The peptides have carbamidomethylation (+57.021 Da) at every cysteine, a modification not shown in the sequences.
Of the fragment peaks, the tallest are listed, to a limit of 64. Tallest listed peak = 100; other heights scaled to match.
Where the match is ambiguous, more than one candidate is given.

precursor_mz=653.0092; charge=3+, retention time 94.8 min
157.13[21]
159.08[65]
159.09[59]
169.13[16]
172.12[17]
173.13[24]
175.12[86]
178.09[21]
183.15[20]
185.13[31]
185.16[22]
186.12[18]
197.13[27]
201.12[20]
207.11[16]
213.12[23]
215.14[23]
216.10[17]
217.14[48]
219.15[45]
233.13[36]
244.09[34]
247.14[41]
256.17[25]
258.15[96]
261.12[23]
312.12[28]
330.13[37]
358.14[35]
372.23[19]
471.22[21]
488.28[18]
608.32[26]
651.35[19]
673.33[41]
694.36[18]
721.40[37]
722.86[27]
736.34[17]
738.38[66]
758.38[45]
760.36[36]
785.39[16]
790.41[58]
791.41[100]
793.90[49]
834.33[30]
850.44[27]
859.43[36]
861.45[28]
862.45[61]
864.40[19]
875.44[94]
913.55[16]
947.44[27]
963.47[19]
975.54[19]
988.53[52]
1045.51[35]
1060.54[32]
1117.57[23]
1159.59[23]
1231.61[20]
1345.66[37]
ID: TGVLAAVNNELHSYALER (0.99)
PTMs: none; Elemental formula: C85H137N25O28; Error: -0.4 ppm; Backbone bonds with an ion: 14 of 17; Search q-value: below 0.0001; Observed mass: 1956.006 Da; Stretches of unproven order: T1-G2, A15-E17
Fragment annotation: 175.12 = y1 | 488.28 = y4 | 651.35 = y5 | 738.38 = y6 | 875.44 = y7 | 988.53 = y8 | 1117.57 = y9 | 1231.61 = y10 | 1345.66 = y11 | 673.33 = y11 2+ | 722.86 = y12 2+ | 758.38 = y13 2+ | 793.90 = y14 2+ | 850.44 = y15 2+ | 159.08 = b2 | 258.15 = b3 | 785.39 = y14-NH3 2+ | 256.17 = int LAA | 358.14 = int NNE | 471.22 = int NNEL
Probable second peptide in the scan: GQCDLNIPVVQNFDANR, 3+, precursor 653.98. Ions: 736.34 = y6 | 864.40 = y7 | 963.47 = y8 | 1159.59 = y10

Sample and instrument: Sample source (organism): Bombyx mori. Experimental condition: material: whole animal; time: pupa, day 3 post-pupation; stage: pupa. Protease: trypsin. How were the spectra acquired? On Orbitrap Exploris 480, using HCD.